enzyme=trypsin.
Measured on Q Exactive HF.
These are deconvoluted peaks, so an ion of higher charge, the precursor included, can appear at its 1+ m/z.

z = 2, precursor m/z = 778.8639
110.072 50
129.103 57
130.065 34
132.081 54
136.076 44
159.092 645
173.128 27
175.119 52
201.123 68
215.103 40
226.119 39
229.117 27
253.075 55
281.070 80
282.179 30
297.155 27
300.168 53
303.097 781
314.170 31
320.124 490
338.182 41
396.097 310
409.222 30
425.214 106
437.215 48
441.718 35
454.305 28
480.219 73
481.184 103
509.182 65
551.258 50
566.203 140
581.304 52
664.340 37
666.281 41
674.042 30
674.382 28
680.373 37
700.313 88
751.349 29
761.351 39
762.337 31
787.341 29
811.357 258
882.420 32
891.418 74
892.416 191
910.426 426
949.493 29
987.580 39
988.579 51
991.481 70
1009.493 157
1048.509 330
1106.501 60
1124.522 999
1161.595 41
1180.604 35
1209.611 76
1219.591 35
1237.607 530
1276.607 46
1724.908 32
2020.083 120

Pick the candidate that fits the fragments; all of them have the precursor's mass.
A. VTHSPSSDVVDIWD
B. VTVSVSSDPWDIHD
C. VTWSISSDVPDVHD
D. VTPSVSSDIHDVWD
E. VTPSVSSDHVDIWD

Best fit: A

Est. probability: 99%
Peak identities: immonium H = 110.072, immonium W = 159.092, a2 = 173.128, b2 = 201.123, internal DV = 215.103, internal DI = 229.117, internal IW = 300.168, internal DVV = 314.170, y2 = 320.124, b3 = 338.182, b4 = 425.214, b8 = 811.357, b9-H2O = 892.416, b9 = 910.426, b10-H2O = 991.481, b10 = 1009.493, b11-H2O = 1106.501, b11 = 1124.522, a12 = 1209.611, b12-H2O = 1219.591, b12 = 1237.607